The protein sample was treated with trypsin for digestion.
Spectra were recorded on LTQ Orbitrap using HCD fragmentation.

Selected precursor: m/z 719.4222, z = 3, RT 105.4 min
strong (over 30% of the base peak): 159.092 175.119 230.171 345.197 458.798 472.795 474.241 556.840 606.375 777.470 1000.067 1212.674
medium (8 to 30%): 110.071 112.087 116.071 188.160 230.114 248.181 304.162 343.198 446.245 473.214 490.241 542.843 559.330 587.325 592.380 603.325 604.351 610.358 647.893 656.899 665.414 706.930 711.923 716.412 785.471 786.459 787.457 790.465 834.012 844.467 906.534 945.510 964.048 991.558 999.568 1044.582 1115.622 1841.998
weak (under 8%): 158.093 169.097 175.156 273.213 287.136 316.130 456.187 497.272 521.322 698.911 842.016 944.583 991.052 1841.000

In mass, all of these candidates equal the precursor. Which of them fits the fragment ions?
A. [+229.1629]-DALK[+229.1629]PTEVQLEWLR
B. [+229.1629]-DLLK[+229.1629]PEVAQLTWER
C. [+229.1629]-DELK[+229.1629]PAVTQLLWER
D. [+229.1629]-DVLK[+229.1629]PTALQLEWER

Which one? C, [+229.1629]-DELK[+229.1629]PAVTQLLWER. Tally of matched b and y ions: 11 for A, 7 for B, 24 for C and 8 for D.

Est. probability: 99%
Peak annotations: 1212.674 [y10] | 230.171 [intact tag] | 175.119 [y1] | 472.795 [b4^2+] | 474.241 [b2] | 556.840 [b6^2+] | 345.197 [b1] | 777.470 [b10^2+] | 159.092 [imm(W)] | 606.375 [b7^2+] | 656.899 [b8^2+] | 587.325 [b3] | 945.510 [y7] | 446.245 [a2] | 711.923 [b9-H2O^2+] | 785.471 [y11^2+] | 647.893 [b8-H2O^2+] | 906.534 [y13^2+] | 716.412 [y5] | 1115.622 [y9] | 1044.582 [y8] | 559.330 [a3] | 473.214 [y3-NH3] | 603.325 [y4] | 304.162 [y2] | 490.241 [y3] | 844.467 [y6] | 610.358 [internal-PAVTQL] | 834.012 [b11^2+] | 112.087 [imm(R-NH3)] | 230.114 [internal-TQ] | 343.198 [internal-TQL] | 944.583 [b4] | 521.322 [b5^2+] | 158.093 [y1-NH3] | 287.136 [y2-NH3] | 169.097 [internal-PA] | 316.130 [internal-WE] | 497.272 [internal-PAVTQ] | 842.016 [y12^2+]